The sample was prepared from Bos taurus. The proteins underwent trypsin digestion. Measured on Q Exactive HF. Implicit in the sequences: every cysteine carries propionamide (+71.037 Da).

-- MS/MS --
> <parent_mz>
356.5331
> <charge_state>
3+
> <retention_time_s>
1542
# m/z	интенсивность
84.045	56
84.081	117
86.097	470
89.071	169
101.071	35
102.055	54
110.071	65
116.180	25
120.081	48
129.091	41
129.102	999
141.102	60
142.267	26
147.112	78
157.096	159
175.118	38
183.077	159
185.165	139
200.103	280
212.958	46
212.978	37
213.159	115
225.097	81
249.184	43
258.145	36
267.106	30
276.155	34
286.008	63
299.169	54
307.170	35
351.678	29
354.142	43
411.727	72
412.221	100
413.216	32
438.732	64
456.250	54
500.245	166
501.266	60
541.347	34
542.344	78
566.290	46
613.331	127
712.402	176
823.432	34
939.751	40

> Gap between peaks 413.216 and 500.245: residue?
Gap of 87.029 observed, consistent with residue mass 87.032 for serine (S).

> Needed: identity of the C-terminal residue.
Lysine, K.

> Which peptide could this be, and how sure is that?
GVAQVISHEK
Confidence in the match: almost certain
Also possible: none close

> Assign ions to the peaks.
129.102 [a2], 86.097 [immonium L/I], 200.103 [int(AQ)], 712.402 [y6], 500.245 [y4], 157.096 [b2], 185.165 [int(VI-CO)], 613.331 [y5], 84.081 [immonium K-NH3], 213.159 [int(VI)], 412.221 [y7-NH3++], 225.097 [int(SH)], 147.112 [y1], 411.727 [y7-H2O++], 110.071 [immonium H], 84.045 [immonium E-H2O], 102.055 [immonium E], 456.250 [y8++], 299.169 [int(VAQ)], 354.142 [int(SHE)], 258.145 [y2-H2O], 307.170 [y5++], 101.071 [immonium Q], 823.432 [y7-NH3], 276.155 [y2], 413.216 [y3]

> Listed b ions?
b2.

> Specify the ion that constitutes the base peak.
Ion: a2. m/z: 129.102. Corresponds to the first 2 residues (GV), charge 1+, minus CO.

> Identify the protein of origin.
tryptase (PRSS8, A0AAA9TPD0), residues 119 to 128.

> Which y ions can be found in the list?
y1, y2, y3, y4, y5, y6 and y8.